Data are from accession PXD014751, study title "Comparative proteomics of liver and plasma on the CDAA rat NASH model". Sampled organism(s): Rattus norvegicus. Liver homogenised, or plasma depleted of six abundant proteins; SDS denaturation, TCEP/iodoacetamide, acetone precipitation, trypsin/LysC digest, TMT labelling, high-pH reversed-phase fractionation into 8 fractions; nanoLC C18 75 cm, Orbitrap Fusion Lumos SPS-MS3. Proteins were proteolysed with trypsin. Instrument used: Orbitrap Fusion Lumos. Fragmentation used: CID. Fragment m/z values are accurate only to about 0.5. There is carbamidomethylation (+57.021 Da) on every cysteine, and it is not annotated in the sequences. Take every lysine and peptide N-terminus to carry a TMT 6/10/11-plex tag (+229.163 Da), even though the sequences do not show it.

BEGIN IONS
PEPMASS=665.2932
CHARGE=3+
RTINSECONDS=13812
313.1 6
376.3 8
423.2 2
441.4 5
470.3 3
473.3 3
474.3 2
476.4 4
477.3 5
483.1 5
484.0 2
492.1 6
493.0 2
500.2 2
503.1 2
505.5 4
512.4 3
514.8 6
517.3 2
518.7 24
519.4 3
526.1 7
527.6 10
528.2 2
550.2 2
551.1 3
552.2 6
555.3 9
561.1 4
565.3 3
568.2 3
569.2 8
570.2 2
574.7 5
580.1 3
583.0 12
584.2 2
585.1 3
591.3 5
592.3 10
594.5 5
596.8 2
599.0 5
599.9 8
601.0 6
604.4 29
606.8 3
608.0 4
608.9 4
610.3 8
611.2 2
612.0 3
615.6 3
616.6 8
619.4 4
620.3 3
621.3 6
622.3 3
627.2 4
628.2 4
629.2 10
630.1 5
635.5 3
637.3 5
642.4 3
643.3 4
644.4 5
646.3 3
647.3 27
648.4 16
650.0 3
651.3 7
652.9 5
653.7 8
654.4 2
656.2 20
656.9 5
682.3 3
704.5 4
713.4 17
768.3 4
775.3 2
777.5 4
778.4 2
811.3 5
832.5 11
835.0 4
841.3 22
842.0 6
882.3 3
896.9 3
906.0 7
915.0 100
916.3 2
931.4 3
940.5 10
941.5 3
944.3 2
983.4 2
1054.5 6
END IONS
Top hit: CTEDM[+15.9949]TAEELQQFF
Confidence: 90%
Modified residues: oxidation on M5
Elemental formula: C82[13C]4H129N18[15N]O31S2
Theoretical neutral mass: 1992.8648 Da
Mass error: -3.5 ppm
Explained intensity: 36%
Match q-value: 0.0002
Protein: TAR DNA-binding protein 43 (Tardbp, A0A8I6GLU8)
Protein positions: 198-211
Organism: Rattus norvegicus
Measured neutral mass: 1992.858 Da
Specificity: one end was not made by the enzyme
Assigned peaks: b13^2+ = 915.0; b7-H2O^2+ = 518.7; b12^2+ = 841.3; b10^2+ = 713.4; b12-H2O^2+ = 832.5; y7 = 940.5; a3 or b8^2+ = 592.3; b7^2+ = 527.6; y4 = 569.2; y2 = 313.1; b7 = 1054.5; y6 = 811.3; b5 = 882.3; y5 = 682.3; y7 isotope = 941.5; b6 = 983.4; y4 isotope = 570.2